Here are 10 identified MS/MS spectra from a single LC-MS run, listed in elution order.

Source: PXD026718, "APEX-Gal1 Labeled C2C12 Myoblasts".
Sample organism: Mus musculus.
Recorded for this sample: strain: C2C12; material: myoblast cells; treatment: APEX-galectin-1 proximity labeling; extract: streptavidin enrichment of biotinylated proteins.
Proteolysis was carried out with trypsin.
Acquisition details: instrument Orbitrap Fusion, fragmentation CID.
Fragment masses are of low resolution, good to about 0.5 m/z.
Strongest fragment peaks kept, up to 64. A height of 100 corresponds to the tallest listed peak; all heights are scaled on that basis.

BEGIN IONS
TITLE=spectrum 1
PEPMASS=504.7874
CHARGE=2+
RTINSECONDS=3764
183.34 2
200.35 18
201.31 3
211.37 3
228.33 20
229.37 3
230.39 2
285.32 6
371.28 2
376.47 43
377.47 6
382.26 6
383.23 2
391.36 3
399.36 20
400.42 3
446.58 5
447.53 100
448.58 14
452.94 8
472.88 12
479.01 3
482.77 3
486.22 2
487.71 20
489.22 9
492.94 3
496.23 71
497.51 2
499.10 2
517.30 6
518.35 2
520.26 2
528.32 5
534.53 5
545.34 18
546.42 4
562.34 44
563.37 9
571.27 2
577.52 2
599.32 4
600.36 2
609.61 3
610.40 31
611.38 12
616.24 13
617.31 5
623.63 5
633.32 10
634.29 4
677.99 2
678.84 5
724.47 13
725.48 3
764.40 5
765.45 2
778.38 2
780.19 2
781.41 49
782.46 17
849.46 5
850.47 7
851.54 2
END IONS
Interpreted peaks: 200.35 is a2 | 211.37 is b2-NH3 | 228.33 is b2 | 285.32 is b3 | 376.47 is y1 | 377.47 is y1 isotope | 382.26 is b4-NH3 | 383.23 is b4-NH3 isotope | 391.36 is y5++ | 399.36 is b4 | 400.42 is b4 isotope | 447.53 is y2 | 448.58 is y2 isotope | 496.23 is precursor-H2O++ | 545.34 is b5-NH3 | 546.42 is b5-NH3 isotope | 562.34 is b5 | 563.37 is b5 isotope | 610.40 is y3 | 611.38 is y3 isotope | 616.24 is b6-NH3 | 617.31 is b6-NH3 isotope | 633.32 is b6 | 634.29 is b6 isotope | 724.47 is y4 | 725.48 is y4 isotope | 781.41 is y5 | 782.46 is y5 isotope
Assignment: NLGNYAK[TMT6plex] - 0.95
Molecular formula: C42[13C]4H74N11[15N]O13 | Calculated mass: 1007.5603 Da | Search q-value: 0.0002 | Observed mass: 1007.560 Da | Order not shown by the fragments: N1-L2

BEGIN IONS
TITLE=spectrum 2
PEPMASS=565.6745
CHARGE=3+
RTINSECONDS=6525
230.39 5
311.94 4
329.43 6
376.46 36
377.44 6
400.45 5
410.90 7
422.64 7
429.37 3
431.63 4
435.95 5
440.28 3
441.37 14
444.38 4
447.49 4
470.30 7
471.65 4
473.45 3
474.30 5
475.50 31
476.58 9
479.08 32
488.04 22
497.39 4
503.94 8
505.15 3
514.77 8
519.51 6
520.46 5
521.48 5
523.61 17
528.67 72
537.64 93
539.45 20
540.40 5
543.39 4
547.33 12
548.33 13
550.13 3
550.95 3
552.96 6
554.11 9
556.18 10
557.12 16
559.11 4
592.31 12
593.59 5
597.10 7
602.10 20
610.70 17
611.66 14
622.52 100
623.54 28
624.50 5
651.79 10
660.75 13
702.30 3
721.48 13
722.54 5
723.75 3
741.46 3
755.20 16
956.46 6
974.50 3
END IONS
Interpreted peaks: 376.46 is y1 | 377.44 is y1 isotope | 475.50 is y2 | 476.58 is y2 isotope | 479.08 is b7-H2O++ | 488.04 is b7++ | 503.94 is y9+++ | 528.67 is b8-H2O++ | 537.64 is b8++ | 602.10 is b9-H2O++ | 622.52 is y3 | 623.54 is y3 isotope | 660.75 is b10++ | 721.48 is y4 | 722.54 is y4 isotope | 755.20 is y9++ | 974.50 is b7
Assignment: SVSDDK[TMT6plex]LVFVK[TMT6plex] - 0.98
Molecular formula: C72[13C]8H133N15[15N]2O22 | Calculated mass: 1694.0020 Da | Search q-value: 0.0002 | Observed mass: 1694.002 Da | Order not shown by the fragments: S1-V2, S3-L7

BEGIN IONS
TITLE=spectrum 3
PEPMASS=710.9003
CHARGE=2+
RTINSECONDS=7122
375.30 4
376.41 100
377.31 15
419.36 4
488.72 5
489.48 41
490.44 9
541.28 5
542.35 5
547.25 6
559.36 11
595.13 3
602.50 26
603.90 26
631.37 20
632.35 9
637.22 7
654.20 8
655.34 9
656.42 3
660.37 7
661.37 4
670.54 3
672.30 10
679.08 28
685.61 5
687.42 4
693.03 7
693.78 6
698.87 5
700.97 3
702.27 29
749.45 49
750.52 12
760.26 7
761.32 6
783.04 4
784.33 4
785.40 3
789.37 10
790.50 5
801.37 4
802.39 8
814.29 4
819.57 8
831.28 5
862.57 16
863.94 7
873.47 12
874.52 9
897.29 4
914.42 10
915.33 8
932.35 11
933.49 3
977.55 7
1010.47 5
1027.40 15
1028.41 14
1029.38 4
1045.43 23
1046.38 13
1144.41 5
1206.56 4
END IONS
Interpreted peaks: 376.41 is y1 | 377.31 is y1 isotope | 489.48 is y2 or y6++ | 541.28 is b5-H2O | 559.36 is b5 | 602.50 is y3 | 603.90 is y8++ | 654.20 is b6-H2O | 655.34 is b6-NH3 | 656.42 is b6-NH3 isotope | 660.37 is y9++ | 672.30 is b6 | 749.45 is y4 | 750.52 is y4 isotope | 801.37 is b7-H2O | 802.39 is b7-NH3 | 819.57 is b7 | 862.57 is y5 | 914.42 is b8-H2O | 932.35 is b8 | 933.49 is b8 isotope | 977.55 is y6 | 1027.40 is b9-H2O | 1045.43 is b9 | 1046.38 is b9 isotope | 1206.56 is y8
Assignment: TLDNDIM[Oxidation]LIK[TMT6plex] - 0.99
Molecular formula: C59[13C]4H110N13[15N]O20S | Calculated mass: 1419.7846 Da | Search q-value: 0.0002 | Observed mass: 1419.786 Da | Order not shown by the fragments: D3-N4

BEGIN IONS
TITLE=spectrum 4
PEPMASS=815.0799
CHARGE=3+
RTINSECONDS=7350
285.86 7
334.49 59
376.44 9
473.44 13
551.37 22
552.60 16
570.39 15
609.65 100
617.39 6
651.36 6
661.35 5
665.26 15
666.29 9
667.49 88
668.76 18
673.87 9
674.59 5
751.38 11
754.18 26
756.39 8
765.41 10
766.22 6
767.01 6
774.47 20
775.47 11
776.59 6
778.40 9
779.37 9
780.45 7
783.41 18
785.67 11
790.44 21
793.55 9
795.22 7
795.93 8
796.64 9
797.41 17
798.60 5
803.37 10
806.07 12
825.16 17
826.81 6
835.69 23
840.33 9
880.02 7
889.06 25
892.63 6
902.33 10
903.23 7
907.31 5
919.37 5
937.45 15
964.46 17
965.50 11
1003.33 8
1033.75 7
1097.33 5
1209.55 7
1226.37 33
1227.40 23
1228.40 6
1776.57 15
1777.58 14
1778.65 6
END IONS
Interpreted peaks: 285.86 is y3++ | 334.49 is y4++ | 376.44 is y1 | 473.44 is y2 | 570.39 is y3 | 609.65 is y9++ | 661.35 is b6 | 667.49 is y4 | 673.87 is y10++ | 754.18 is y11++ | 756.39 is b7-H2O | 774.47 is b7 | 778.40 is y5-NH3 | 825.16 is b14++ | 835.69 is y12++ | 880.02 is b15-H2O++ | 889.06 is b15++ | 919.37 is b8-H2O | 937.45 is b8 or b16++ | 1097.33 is b9 | 1226.37 is b10 | 1227.40 is b10 isotope | 1776.57 is b15 | 1777.58 is b15 isotope
Assignment: TLTETDLYC[Carbamidomethyl]EPPEVQPPPK[TMT6plex] - 0.99
Molecular formula: C106[13C]4H172N23[15N]O36S | Calculated mass: 2442.2191 Da | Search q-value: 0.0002 | Observed mass: 2442.218 Da | Order not shown by the fragments: T1-D6, P11-V14

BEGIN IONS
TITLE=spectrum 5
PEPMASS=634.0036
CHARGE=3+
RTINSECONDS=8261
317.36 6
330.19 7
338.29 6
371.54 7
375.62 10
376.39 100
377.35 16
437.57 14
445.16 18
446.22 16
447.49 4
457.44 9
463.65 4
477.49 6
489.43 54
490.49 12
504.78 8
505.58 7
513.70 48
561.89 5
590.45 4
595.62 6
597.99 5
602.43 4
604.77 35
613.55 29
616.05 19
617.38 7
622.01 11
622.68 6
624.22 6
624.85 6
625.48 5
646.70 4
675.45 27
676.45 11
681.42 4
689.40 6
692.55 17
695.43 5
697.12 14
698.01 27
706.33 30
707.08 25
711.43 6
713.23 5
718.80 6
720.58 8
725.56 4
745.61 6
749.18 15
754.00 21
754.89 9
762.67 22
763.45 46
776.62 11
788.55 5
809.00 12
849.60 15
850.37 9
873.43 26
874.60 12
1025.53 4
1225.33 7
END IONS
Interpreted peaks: 338.29 is y3++ | 376.39 is y1 | 377.35 is y1 isotope | 489.43 is y2 | 490.49 is y2 isotope | 604.77 is b10-H2O++ or b10-NH3++ | 613.55 is b10++ | 675.45 is y3 | 676.45 is y3 isotope | 706.33 is b11++ | 725.56 is y9++ | 754.00 is b12-H2O++ | 849.60 is y11++
Assignment: TTFTFHQFSQWLK[TMT6plex] - 0.98
Molecular formula: C89[13C]4H131N20[15N]O22 | Calculated mass: 1898.9882 Da | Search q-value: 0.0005 | Observed mass: 1898.989 Da | Order not shown by the fragments: F3-T4, F5-Q10

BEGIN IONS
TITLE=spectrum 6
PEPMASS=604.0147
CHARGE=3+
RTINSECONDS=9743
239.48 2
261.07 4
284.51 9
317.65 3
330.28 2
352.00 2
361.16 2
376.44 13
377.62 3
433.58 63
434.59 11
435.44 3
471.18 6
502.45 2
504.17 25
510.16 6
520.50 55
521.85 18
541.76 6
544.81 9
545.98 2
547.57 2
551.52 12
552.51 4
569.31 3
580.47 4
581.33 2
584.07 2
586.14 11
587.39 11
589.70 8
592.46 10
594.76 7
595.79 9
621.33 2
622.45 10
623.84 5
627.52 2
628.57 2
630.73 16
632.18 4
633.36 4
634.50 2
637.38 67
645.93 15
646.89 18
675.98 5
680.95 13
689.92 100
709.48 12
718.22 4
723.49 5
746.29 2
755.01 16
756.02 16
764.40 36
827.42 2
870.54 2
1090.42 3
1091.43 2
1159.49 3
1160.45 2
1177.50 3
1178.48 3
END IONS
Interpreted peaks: 284.51 is b3 | 376.44 is y1 | 377.62 is y1 isotope | 433.58 is y2 | 434.59 is y2 isotope | 502.45 is y3-H2O | 520.50 is y3 | 551.52 is b6 | 552.51 is b6 isotope | 580.47 is b12-H2O++ | 586.14 is y9-H2O++ | 589.70 is b12++ | 622.45 is b7 | 630.73 is y10++ | 645.93 is b13++ | 718.22 is b15++ | 723.49 is b8 | 755.01 is y13-H2O++ | 764.40 is y13++ | 870.54 is b9
Assignment: LGLPGLATFGYSLSGK[TMT6plex] - 0.99
Molecular formula: C82[13C]4H137N18[15N]O23 | Calculated mass: 1809.0239 Da | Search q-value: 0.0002 | Observed mass: 1809.022 Da | Order not shown by the fragments: L1-L3, P4-L6, G10-S12

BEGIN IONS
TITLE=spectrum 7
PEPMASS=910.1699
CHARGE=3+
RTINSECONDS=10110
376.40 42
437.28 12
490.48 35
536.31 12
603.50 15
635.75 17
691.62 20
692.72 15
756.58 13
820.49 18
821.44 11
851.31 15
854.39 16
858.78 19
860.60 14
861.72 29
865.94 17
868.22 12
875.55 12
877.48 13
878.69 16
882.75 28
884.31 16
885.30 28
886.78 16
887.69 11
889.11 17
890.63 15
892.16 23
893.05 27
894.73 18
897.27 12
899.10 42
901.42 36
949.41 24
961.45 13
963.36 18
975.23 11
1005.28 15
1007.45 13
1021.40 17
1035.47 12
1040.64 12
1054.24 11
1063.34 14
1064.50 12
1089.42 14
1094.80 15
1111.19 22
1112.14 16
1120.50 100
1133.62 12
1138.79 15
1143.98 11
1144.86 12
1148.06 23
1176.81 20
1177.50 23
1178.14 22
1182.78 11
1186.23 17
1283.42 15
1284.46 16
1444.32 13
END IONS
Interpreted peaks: 376.40 is y1 | 490.48 is y2 | 603.50 is y3 | 635.75 is b10++ | 756.58 is b12++ | 820.49 is b13++ | 949.41 is b15++ | 961.45 is y6 | 1021.40 is y16++ | 1089.42 is y7 | 1111.19 is b18-H2O++ | 1120.50 is b18++ | 1186.23 is y19++
Assignment: K[TMT6plex]TPMGIILDALEQQEDNINK[TMT6plex] - 0.90
Molecular formula: C113[13C]8H204N28[15N]2O38S | Calculated mass: 2727.4883 Da | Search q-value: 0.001 | Observed mass: 2727.488 Da | Order not shown by the fragments: T2-M4, G5-A10, L11-E12, D16-N17

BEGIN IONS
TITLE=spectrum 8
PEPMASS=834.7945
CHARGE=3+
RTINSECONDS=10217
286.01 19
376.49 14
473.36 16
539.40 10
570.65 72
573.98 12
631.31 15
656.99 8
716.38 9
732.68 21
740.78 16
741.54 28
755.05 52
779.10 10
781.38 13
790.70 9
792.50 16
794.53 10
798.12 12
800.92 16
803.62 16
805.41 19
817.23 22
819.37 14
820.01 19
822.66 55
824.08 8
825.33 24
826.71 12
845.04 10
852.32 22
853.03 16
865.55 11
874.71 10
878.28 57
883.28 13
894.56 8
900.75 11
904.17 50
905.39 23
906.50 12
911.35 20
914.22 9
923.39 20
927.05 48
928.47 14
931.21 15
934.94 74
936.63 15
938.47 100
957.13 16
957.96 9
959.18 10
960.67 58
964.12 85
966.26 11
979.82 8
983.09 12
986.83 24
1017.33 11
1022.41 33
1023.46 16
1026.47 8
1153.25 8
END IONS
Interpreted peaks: 473.36 is y2 | 570.65 is y3 | 631.31 is b6 | 741.54 is y5 | 790.70 is y13++ | 794.53 is b7 | 923.39 is b8 | 936.63 is y15++ | 1022.41 is b9 | 1023.46 is b9 isotope
Assignment: FLEAGIYEVPIIITDSGNPPK[TMT6plex] - 0.90
Molecular formula: C114[13C]4H185N24[15N]O34 | Calculated mass: 2501.3620 Da | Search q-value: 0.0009 | Observed mass: 2501.362 Da | Order not shown by the fragments: F1-I6, P10-S16, G17-N18, P20-K21

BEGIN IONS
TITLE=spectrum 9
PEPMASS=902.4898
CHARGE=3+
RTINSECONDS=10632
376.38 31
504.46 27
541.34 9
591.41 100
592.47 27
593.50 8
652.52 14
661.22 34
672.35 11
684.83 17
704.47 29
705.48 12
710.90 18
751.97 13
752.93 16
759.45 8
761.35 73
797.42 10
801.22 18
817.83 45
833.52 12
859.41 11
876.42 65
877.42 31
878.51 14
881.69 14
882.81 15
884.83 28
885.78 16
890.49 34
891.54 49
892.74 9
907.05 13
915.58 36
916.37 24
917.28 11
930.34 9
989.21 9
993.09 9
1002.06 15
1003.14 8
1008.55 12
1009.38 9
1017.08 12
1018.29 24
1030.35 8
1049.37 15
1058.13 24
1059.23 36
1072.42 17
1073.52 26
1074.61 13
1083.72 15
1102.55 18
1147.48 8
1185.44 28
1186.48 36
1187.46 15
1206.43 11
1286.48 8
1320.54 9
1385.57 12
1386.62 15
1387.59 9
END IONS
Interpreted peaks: 376.38 is y1 | 504.46 is y2 | 541.34 is b4 | 591.41 is y3 | 592.47 is y3 isotope | 672.35 is b5 | 704.47 is y4 | 705.48 is y4 isotope | 761.35 is y12++ | 801.22 is b14++ | 817.83 is y13++ | 833.52 is y5 | 859.41 is b7-NH3 | 876.42 is b7 | 877.42 is b7 isotope | 890.49 is y6 | 915.58 is y15++ | 989.21 is y16++ | 1058.13 is b19++
Assignment: WILQMGFPVITVNTNTGEISQK[TMT6plex] - 0.99
Molecular formula: C120[13C]4H198N29[15N]O35S | Calculated mass: 2704.4461 Da | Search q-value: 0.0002 | Observed mass: 2704.448 Da | Order not shown by the fragments: W1-Q4, P8-V9, T11-T14, N15-T16

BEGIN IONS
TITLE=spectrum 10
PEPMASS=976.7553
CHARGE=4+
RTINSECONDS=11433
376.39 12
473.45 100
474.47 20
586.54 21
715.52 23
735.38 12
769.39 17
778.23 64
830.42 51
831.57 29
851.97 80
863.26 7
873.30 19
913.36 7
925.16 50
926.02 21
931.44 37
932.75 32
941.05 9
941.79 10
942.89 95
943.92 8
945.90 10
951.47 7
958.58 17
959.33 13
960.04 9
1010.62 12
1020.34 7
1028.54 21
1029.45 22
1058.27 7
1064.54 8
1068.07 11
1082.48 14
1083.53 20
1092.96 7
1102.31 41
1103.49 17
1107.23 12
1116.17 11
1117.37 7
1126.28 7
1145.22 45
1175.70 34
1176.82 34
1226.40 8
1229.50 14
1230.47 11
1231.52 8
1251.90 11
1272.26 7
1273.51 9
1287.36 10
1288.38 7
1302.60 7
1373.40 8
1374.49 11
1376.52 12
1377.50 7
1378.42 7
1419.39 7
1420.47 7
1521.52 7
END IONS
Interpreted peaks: 376.39 is y1 | 473.45 is y2 | 474.47 is y2 isotope | 586.54 is y3 | 715.52 is y4 | 778.23 is y13++ | 830.42 is b8 | 831.57 is b8 isotope | 851.97 is y14++ | 925.16 is y15++ | 931.44 is b9 | 1028.54 is b10 or b20++ | 1068.07 is y18++ | 1092.96 is b21-H2O++ | 1102.31 is b21++ | 1175.70 is b22++ | 1287.36 is b25-H2O++
Assignment: TPTQM[Oxidation]VGVTPC[Carbamidomethyl]VSGPLEDGLFFPGSEGVVTLELPK[TMT6plex] - 0.85 or TP[Oxidation]TQMVGVTPC[Carbamidomethyl]VSGPLEDGLFFPGSEGVVTLELPK[TMT6plex] - 0.05
The site of the modification is ambiguous.
Molecular formula: C172[13C]4H280N39[15N]O55S2 | Calculated mass: 3902.9889 Da | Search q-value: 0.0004 | Observed mass: 3902.992 Da | Order not shown by the fragments: T1-V8, P10-E17, D18-L20, P23-L31